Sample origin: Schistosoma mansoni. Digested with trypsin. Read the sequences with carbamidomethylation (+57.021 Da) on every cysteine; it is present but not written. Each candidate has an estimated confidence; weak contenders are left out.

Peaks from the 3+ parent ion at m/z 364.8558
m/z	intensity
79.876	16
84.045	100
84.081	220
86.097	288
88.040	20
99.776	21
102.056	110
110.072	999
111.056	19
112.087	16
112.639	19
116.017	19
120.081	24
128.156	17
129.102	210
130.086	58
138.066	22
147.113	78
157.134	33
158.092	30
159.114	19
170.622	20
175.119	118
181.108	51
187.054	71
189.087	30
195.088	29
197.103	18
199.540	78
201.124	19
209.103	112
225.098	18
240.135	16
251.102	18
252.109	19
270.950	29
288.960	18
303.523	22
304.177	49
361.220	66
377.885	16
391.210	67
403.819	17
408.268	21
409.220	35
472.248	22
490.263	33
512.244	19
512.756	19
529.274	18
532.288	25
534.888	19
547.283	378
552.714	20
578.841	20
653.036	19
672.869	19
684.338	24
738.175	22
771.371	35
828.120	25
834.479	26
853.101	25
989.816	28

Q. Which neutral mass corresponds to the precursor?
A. Computed: 1091.546 Da. Method: (m/z − 1.00728) × 3.

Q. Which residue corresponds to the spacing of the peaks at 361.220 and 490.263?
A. The residue mass of glutamate (E) is 129.043, which matches the gap of 129.043.

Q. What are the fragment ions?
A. 175.119 [y1] | 361.220 [y3] | 490.263 [y4] | 547.283 [y5] | 684.338 [y6] | 771.371 [y7] | 209.103 [b2] | 409.220 [b4] | 158.092 [y1-NH3] | 472.248 [y4-H2O] | 529.274 [y5-H2O] | 304.177 [b3-H2O] | 391.210 [b4-H2O] | 181.108 [a2] | 195.088 [internal HG] | 197.103 [internal SH-CO] | 201.124 [internal LS] | 225.098 [internal SH] | 84.045 [E-H2O immonium] | 86.097 [L/I immonium] | 102.056 [E immonium] | 110.072 [H immonium] | 112.087 [R-NH3 immonium]

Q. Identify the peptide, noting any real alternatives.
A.
#1 HALSHGESVR [0.99]

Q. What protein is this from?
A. Nicotinamide-nucleotide adenylyltransferase (A0A3Q0KKL9), residues 339 to 348.

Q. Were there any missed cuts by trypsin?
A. Zero missed sites.

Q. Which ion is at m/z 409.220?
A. The peak at m/z 409.220 belongs to b4, i.e. the first 4 residues (HALS), charge 1+.